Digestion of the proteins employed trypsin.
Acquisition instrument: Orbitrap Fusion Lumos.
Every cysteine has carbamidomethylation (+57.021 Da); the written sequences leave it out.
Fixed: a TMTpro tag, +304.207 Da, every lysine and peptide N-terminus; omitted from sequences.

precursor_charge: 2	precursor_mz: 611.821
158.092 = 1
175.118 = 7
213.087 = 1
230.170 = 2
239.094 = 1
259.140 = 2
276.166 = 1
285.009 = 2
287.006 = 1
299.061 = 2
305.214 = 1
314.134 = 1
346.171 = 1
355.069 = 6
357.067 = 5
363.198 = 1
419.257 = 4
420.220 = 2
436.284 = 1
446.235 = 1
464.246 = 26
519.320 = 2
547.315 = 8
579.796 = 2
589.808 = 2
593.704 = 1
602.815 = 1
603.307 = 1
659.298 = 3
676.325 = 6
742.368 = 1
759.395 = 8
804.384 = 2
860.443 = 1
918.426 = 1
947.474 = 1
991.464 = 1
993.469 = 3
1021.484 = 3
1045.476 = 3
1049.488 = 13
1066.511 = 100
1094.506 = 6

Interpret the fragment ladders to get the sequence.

The precursor, m/z 611.821 with charge state 2+, has neutral mass 1221.627 Da.

y ladder from the C-terminus, baseline water + proton = 19.018:
y1 175.118: +156.100 = R
y2 276.166: +101.048 = T
y3 363.198: +87.032 = S
y4 464.246: +101.048 = T
y6 676.325: +212.079 = a gap that could be D + P
y7 804.384: +128.059 = Q
From the last y ion up to MH+: 418.25 = N with the terminal +304.21

b-ion ladder, read starting at the N-terminus, from a single proton (1.007):
b1 419.257: +418.250 = N with the terminal +304.21
b2 547.315: +128.058 = Q
b4 759.395: +212.080 = a gap that could be D + P
b5 860.443: +101.048 = T
b6 947.474: +87.031 = S
From the final b ion to the whole peptide (MH+ minus water): 257.15 = a gap that could be R + T

Result: NQ(212.080 Da)TSTR, incomplete where a mass is shown.

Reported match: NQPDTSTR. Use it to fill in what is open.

- PD: calculated 212.080, observed 212.080
Whole peptide: calculated 1221.627 Da, measured 1221.627.

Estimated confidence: confident, 99%
Assignments:
158.092 y1-NH3
175.118 y1
259.140 y2-NH3
276.166 y2
305.214 intact tag
314.134 int. PDT
346.171 y3-NH3
363.198 y3
419.257 b1
446.235 y4-H2O
464.246 y4
519.320 a2
547.315 b2
602.815 precursor-H2O^2
603.307 precursor-NH3^2
659.298 y6-NH3
676.325 y6
742.368 b4-NH3
759.395 b4
804.384 y7
860.443 b5
947.474 b6